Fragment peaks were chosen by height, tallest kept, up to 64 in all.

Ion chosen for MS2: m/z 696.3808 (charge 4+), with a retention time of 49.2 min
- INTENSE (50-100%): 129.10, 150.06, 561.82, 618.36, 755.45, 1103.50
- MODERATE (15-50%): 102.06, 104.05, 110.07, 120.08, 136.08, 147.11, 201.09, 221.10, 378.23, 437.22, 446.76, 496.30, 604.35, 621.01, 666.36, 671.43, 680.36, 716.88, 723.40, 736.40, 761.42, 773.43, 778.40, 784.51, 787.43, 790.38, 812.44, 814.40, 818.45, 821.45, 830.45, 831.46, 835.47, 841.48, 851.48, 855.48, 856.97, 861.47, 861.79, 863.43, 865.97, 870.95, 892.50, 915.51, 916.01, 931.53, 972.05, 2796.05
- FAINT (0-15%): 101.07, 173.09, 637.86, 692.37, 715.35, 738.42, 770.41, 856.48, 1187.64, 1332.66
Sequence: DIAHPISAAAREVIQSAVLKAYQEAM
Conf.: 90%
Mods: none | Elemental formula: C122H200N34O38S | Calculated mass: 2781.4483 Da | Precursor mass error: +16.4 ppm | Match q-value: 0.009 | Neutral mass: 2781.494 Da | Stretches of unproven order: D1-H4, P5-V13, I14-S16, K20-E24
Annotation: 150.06 [y(1)]; 916.01 [b(18)²⁺ iso1]; 136.08 [imm. Y]; 972.05 [b(19)²⁺]; 915.51 [b(18)²⁺]; 110.07 [imm. H]; 102.06 [imm. E]; 865.97 [b(17)²⁺]; 821.45 [b(16)-H2O²⁺]; 437.22 [b(4)]; 221.10 [y(2)]; 666.36 [b(13)²⁺]; 104.05 [imm. M]; 830.45 [b(16)²⁺]; 856.97 [b(17)-H2O²⁺]; 101.07 [imm. Q]

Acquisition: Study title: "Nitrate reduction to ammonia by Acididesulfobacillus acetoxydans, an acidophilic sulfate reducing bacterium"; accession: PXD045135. The sample was prepared from Acididesulfobacillus acetoxydans. Cells sonicated, proteins reduced, alkylated, captured by protein aggregation capture, trypsin digested, C8 cleanup; nanoLC EASY-nLC1000 C18 50 min gradient, Orbitrap Exploris 480 DDA, MaxQuant LFQ. Sample conditions: strain: DSM 29876; material: cells; medium: anoxic basal medium with glycerol and yeast extract; time: mid-exponential phase; treatment: sulfate as electron acceptor (20 mM sulfate). The proteins were cleaved with trypsin. Fragmentation: HCD; instrument: Orbitrap Exploris 480.